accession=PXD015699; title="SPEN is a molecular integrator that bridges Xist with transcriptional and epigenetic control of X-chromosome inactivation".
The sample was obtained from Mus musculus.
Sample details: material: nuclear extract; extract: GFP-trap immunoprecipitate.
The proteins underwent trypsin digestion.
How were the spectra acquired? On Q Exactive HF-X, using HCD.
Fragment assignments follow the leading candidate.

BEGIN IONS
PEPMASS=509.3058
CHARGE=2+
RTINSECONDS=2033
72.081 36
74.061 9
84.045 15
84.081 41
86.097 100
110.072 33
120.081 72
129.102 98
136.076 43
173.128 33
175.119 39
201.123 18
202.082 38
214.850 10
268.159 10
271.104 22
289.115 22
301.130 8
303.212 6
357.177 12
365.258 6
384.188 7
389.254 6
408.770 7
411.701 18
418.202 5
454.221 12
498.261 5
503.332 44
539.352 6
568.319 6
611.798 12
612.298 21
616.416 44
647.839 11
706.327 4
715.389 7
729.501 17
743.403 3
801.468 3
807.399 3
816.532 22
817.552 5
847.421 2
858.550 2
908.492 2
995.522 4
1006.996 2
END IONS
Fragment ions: imm K-17 84.081 | imm L/I 86.097 | internal SL-28 173.128 | y(1) 175.119 | internal SL 201.123 | b(2) 202.082 | b(3)-18 271.104 | b(3) 289.115 | y(2) 303.212 | b(4)-18 384.188 | y(7)^2 408.770 | b(5)-17 498.261 | y(4) 503.332 | y(5) 616.416 | y(6) 729.501 | y(7) 816.532
Proposed sequence: SNSLISIKR, 99%
Formula: C43H80N14O14
Theoretical neutral mass: 1016.5978 Da
Mass error: -0.8 ppm
Share of listed intensity explained: 49%
Residues the ladder does not order: S1-N2, S6-I7